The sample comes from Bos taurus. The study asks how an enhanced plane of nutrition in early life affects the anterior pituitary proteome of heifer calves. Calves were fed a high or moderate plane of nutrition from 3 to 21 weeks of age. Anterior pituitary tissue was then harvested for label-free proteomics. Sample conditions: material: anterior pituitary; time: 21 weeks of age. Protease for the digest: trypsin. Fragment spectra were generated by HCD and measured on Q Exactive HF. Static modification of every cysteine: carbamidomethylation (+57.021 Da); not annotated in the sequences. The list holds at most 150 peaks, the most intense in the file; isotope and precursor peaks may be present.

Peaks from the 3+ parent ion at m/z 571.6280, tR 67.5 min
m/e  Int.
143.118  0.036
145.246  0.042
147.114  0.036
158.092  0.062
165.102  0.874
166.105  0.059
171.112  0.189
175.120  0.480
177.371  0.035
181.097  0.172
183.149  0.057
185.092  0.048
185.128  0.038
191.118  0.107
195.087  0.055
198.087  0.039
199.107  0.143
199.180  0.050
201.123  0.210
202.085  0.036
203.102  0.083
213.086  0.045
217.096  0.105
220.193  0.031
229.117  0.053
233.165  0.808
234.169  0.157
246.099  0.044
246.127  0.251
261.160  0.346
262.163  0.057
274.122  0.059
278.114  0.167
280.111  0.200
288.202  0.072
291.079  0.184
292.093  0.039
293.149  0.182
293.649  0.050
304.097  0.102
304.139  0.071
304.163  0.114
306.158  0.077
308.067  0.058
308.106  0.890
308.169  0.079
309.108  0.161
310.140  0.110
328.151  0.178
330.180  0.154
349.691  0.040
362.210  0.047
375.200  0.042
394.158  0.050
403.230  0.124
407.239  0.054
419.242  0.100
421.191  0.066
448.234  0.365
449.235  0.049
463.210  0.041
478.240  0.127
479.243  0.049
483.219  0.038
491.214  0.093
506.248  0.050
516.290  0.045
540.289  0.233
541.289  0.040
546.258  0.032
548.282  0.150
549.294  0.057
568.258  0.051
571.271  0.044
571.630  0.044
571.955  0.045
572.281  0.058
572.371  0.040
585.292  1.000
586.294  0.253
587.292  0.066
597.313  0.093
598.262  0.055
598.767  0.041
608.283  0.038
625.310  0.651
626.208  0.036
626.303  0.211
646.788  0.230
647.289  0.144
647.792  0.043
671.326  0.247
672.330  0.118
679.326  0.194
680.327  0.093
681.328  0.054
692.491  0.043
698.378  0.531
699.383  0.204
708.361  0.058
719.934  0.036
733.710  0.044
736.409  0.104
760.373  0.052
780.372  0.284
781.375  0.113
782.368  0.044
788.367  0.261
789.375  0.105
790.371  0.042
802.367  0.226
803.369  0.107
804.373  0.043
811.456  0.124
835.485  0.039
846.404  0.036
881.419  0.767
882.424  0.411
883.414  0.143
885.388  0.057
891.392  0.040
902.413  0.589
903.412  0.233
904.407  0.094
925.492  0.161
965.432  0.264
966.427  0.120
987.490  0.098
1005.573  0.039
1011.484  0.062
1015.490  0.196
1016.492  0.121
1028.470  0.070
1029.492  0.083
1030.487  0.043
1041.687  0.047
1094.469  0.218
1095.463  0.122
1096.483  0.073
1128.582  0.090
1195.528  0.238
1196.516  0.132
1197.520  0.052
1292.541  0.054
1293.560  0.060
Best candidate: RYSAFYNLLHCLR - secure
Monoisotopic mass: 1711.8617 Da | Error: +0.3 ppm | Precursor neutral mass: 1711.862 Da | Specificity: one end was not made by the enzyme | Order not shown by the fragments: R1-A4
Annotation:
ion	m/z
y1-NH3	158.09
y1	175.12
y2	288.20
y4++	293.15
y4++ iso1	293.65
y5++	349.69
y3	448.23
y3 iso1	449.24
b4	478.24
b4 iso1	479.24
y4-NH3	568.26
precursor+++	571.63
y4	585.29
y4 iso1	586.29
y4 iso2	587.29
a5	597.31
b5-NH3	608.28
b5	625.31
y5	698.38
y5 iso1	699.38
a6	760.37
b6	788.37
b6 iso1	789.38
b6 iso2	790.37
y6	811.46
b7-NH3	885.39
b7	902.41
b7 iso1	903.41
b7 iso2	904.41
y7	925.49
b8	1015.49
b8 iso1	1016.49
b9	1128.58